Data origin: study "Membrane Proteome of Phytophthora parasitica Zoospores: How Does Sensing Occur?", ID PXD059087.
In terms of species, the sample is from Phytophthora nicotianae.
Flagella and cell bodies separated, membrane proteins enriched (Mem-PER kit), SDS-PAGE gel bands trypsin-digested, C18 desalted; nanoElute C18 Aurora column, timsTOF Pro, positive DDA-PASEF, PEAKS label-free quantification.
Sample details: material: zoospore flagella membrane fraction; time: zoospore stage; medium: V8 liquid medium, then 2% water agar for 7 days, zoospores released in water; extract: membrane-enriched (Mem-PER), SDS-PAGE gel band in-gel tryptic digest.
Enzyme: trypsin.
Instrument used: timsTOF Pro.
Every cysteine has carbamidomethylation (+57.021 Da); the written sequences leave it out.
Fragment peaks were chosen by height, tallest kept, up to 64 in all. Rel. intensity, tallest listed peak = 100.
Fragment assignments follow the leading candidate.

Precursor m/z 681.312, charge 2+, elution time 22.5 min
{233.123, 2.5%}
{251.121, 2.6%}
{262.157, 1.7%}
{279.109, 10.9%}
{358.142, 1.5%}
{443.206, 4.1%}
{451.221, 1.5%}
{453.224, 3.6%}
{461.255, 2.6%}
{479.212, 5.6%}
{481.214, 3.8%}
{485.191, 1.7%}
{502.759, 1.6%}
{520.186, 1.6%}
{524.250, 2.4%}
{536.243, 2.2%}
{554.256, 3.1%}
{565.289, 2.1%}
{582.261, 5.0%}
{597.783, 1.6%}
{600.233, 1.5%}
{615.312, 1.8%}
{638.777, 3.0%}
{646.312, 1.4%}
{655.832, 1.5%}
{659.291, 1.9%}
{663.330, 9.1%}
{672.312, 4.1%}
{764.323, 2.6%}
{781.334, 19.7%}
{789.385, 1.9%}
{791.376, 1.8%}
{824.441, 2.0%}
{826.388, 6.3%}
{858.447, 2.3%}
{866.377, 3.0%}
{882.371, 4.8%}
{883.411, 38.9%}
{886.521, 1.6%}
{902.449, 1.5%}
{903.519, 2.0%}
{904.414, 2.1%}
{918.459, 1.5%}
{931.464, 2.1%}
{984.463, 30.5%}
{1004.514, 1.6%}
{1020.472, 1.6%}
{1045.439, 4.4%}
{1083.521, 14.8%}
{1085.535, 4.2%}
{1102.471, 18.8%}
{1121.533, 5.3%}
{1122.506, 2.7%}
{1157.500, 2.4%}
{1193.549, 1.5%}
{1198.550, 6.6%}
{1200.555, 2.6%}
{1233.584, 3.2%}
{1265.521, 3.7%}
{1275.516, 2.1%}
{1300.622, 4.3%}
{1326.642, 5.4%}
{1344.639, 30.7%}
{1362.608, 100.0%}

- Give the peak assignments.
  y4 461.26; y5 663.33; y6 826.39; y7 883.41; y8 984.46; y9 1083.52; y10 1198.55; b4 479.21; b5 536.24; y7-17 866.38; a4 451.22; precursor-18(2+) 672.31

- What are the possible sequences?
  YDVTGYW(ox)QSAR
Match confidence: strong

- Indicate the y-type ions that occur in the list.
  y4, y5, y6, y7, y8, y9 and y10.

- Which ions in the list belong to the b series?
  b4 and b5.